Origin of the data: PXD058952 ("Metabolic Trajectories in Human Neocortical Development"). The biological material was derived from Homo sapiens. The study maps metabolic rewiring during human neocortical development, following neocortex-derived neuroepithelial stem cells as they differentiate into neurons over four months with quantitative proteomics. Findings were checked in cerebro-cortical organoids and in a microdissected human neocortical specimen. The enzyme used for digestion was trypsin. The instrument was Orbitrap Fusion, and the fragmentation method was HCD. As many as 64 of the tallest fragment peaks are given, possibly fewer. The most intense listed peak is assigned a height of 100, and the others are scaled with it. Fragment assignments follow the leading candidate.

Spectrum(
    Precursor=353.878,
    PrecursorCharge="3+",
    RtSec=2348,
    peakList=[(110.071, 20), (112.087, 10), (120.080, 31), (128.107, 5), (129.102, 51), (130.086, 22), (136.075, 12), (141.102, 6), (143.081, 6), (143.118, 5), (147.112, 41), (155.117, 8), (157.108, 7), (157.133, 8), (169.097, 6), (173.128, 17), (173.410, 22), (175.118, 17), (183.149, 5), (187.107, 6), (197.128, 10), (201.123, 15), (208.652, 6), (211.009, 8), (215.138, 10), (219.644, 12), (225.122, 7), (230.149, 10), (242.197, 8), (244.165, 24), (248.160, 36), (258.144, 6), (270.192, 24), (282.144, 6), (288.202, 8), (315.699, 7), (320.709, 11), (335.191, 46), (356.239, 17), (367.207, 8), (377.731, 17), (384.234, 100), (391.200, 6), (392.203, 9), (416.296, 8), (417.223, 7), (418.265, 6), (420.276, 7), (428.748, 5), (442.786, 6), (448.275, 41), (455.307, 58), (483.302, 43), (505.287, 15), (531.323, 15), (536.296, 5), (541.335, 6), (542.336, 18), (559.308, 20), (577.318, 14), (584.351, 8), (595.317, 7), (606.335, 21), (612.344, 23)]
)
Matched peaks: y1 = 147.112, y2 = 248.160, y3 = 335.191, y4 = 448.275, y5 = 577.318, b2 = 270.192, b3 = 384.234, b4 = 483.302, b5 = 612.344, y1-H2O = 129.102, y1-NH3 = 130.086, y2-H2O = 230.149, y5-H2O = 559.308, b3-NH3 = 367.207, b5-NH3 = 595.317, a2 = 242.197, a3 = 356.239, a4 = 455.307, a5 = 584.351, internal LS-CO = 173.128, internal LS = 201.123, R-NH3 immonium = 112.087
Peptide matches:
* RINVELSTK (prob. 0.99)
Calculated mass: 1058.6084 Da
Intensity explained: 59%
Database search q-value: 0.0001
Species: Homo sapiens
Observed mass: 1058.612 Da
Order not shown by the fragments: R1-I2